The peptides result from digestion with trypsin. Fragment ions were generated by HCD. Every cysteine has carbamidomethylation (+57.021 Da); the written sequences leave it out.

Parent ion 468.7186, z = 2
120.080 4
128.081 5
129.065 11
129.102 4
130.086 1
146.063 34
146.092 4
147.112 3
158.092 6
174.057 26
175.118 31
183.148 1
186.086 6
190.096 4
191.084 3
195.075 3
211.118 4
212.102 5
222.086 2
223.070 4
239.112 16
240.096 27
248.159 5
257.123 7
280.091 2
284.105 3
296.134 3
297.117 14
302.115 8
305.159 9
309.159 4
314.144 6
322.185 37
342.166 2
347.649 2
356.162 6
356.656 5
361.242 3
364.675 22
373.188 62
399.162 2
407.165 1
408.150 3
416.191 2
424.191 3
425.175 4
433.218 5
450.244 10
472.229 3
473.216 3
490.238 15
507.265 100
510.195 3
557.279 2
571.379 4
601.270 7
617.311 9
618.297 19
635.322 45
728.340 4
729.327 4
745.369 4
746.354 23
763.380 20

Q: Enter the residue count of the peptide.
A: 7 residues in total.

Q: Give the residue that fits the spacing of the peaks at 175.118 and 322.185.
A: The observed gap, 147.067, agrees with the residue mass of phenylalanine (F), 147.068.

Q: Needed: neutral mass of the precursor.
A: The expression (m/z − 1.00728) × 2 evaluates to 935.423 Da.

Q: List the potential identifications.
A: [Acetyl]-MQQGQFR
ID confidence: confident

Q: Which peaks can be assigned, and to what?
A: imm F 120.08, a1 146.06, y1-NH3 158.09, b1 174.06, y1 175.12, QG internal 186.09, QQ internal 257.12, b2-H2O 284.11, b2 302.12, y2-NH3 305.16, QQG internal 314.14, y2 322.19, y3-NH3 433.22, y3 450.24, y4-NH3 490.24, y4 507.27, y5-NH3 618.30, y5 635.32, y6-NH3 746.35, y6 763.38

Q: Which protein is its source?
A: RIB43A-like with coiled-coils protein 1 (RIBC1, Q8N443), residues 155 to 161.

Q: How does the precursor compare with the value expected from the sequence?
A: The theoretical m/z is 468.7214, which gives an error of -6.1 ppm.

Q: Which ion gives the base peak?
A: Ion y4 is the peak at m/z 507.265: the last 4 residues (GQFR), charge 1+.

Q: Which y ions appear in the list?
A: y1, y2, y3, y4, y5 and y6.